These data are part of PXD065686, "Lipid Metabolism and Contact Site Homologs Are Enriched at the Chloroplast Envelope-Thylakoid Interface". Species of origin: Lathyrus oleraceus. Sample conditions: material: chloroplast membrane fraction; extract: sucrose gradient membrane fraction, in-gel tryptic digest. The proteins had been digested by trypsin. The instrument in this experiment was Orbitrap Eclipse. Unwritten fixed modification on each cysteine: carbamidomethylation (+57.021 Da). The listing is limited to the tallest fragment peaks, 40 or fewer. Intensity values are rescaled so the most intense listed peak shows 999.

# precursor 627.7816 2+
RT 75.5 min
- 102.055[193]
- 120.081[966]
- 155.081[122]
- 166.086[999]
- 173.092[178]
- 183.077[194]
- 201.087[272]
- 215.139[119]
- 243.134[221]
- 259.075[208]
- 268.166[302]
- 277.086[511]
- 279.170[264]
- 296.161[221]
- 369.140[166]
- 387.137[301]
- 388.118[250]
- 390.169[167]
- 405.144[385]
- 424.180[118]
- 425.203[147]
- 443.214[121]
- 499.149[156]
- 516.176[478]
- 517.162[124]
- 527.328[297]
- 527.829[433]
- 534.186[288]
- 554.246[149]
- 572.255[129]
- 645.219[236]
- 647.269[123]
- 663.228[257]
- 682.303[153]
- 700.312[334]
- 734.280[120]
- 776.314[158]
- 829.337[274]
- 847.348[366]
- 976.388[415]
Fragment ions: 102.055 -> a1, 120.081 -> imm(F), 166.086 -> y1, 173.092 -> a2, 183.077 -> b2-H2O, 201.087 -> b2, 215.139 -> internal IQ[Deamidated]-CO, 243.134 -> internal IQ[Deamidated], 259.075 -> internal M[Oxidation]E-H2O, 277.086 -> internal M[Oxidation]E, 279.170 -> y2, 296.161 -> b3-H2O, 390.169 -> internal M[Oxidation]EL, 405.144 -> internal EQM[Oxidation], 425.203 -> b4-H2O, 443.214 -> b4, 534.186 -> internal Q[Deamidated]EQM[Oxidation], 554.246 -> b5-H2O, 572.255 -> b5, 682.303 -> b6-H2O, 700.312 -> b6, 829.337 -> b7-H2O, 847.348 -> b7, 976.388 -> b8
Plausible peptides:
- EAIQ[Deamidated]EQM[Oxidation]ELF	confident, 99%
Intensity explained: 67%
Bonds covered: 7 of 9
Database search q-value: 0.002
Observed mass: 1253.549 Da
Stretches of unproven order: E1-A2, I3-Q4